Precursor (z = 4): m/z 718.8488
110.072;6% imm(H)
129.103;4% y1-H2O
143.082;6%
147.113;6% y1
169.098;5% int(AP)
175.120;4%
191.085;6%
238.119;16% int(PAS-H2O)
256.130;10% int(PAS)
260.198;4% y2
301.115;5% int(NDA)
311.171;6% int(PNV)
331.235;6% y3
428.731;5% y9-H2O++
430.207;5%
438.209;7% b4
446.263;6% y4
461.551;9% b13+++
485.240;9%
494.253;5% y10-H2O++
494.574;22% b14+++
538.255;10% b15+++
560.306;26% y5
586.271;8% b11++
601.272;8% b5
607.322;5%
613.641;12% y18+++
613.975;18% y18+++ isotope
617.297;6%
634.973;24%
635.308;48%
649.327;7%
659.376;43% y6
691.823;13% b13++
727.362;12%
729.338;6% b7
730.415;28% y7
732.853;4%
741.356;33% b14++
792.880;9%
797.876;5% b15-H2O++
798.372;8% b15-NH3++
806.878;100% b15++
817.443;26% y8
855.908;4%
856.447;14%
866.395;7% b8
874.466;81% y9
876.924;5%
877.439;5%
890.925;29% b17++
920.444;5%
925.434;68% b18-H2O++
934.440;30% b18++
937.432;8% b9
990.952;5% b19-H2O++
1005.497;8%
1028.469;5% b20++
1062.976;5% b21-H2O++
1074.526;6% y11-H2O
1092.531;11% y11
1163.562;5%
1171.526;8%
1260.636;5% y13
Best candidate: ATQHYGAHAPHPNVMPASMGSAVNDALK
ID confidence: 0.99
Runners-up: none
PTMs: none
Chemical formula: C123H190N38O38S2
Monoisotopic mass: 2871.3545 Da
Error: +4.0 ppm
Matched intensity: 78%
Backbone bonds with an ion: 21 of 27
Protein match: Homeobox protein Meis2 (MEIS2, O14770)
Protein positions: 47-74
Species: Homo sapiens
Observed mass: 2871.366 Da
Stretches of unproven order: A1-H4, G6-A7, P12-N13, P16-A17

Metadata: The sample was taken from Homo sapiens. Peptides were fragmented with HCD.